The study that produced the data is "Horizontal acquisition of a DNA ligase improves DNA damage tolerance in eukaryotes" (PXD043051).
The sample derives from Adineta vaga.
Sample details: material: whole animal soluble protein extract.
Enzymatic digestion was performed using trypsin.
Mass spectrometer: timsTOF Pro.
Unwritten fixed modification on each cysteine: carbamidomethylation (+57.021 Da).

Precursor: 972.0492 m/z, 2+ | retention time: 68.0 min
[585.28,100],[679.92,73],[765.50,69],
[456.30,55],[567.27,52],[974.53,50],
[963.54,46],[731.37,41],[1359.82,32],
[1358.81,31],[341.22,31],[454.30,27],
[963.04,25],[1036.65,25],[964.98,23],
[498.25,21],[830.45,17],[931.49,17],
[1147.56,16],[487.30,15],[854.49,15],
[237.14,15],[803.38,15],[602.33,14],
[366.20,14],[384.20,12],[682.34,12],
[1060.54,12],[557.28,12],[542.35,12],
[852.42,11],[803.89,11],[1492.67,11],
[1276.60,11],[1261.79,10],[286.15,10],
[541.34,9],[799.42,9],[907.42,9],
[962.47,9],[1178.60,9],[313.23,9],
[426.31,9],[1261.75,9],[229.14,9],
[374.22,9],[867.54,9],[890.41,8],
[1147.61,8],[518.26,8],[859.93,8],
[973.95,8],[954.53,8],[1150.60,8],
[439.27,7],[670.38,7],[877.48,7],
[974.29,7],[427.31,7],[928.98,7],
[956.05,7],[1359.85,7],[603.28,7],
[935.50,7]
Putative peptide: HVFNSPPQGLTPLVPALR
How sure: good, 90%
Molecular formula: C90H143N25O23; Theoretical neutral mass: 1942.0789 Da; Explained intensity: 55%; Bond coverage: 8 of 17; Stretches of unproven order: H1-V2, P7-Q8, G9-T11, P12-V14, P15-R18
Fragment assignments: 456.30: y4; 765.50: y7; 1036.65: y10; 1261.75: y12; 1358.81: y13; 679.92: y13^2+; 237.14: b2; 384.20: b3; 498.25: b4; 585.28: b5; 682.34: b6; 907.42: b8; 1178.60: b11; 439.27: y4-NH3; 366.20: b3-H2O; 567.27: b5-H2O; 890.41: b8-NH3; 1060.54: b10-NH3; 557.28: a5; 1150.60: a11; 963.04: precursor-H2O^2+; 963.54: precursor-NH3^2+; 1359.82: y13 M+1